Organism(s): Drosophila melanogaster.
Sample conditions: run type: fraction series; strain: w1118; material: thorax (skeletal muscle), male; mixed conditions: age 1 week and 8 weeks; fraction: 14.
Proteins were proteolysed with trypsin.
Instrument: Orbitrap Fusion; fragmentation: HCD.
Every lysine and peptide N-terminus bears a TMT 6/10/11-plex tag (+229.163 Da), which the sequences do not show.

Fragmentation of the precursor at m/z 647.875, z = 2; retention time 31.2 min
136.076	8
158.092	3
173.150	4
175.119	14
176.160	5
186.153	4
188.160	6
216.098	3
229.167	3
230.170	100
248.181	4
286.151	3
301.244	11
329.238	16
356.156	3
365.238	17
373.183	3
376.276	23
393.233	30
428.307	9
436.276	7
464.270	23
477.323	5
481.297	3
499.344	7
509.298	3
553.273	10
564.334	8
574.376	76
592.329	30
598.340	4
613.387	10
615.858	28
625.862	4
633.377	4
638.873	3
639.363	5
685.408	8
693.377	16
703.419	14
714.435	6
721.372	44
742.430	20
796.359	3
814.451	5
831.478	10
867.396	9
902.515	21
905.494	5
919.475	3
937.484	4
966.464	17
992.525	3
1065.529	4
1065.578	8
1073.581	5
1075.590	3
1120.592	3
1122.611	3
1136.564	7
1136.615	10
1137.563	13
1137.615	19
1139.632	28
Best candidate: YAQEPTK, probability 0.99
Theoretical neutral mass: 1293.7334 Da; Intensity explained: 58%; Bond coverage: 6 of 6; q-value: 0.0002; Protein: Aspartyl beta-hydroxylase, isoform L (Asph, A0A0B4KFS5); Position in protein: 461-467; Protein's organism: Drosophila melanogaster; Measured neutral mass: 1293.735 Da; Order not shown by the fragments: none
Peak labels: y1 376.276; y2 477.323; y3 574.376; y4 703.419; y5 831.478; y6 902.515; b1 393.233; b2 464.270; b3 592.329; b4 721.372; b6 919.475; y4-H2O 685.408; y5-NH3 814.451; a1 365.238; a2 436.276; a3 564.334; a4 693.377; p-H2O^2+ 638.873; p-NH3^2+ 639.363; Imm-Y 136.076; tag ion 230.170
Probably mixed in: VVANEYSQR/2 at m/z 647.85, with y1 175.119; b2 428.307; b3 499.344; y4 553.273; b4 613.387; b5 742.430; y6 796.359; y7 867.396; b6 905.494; y8 966.464; b7 992.525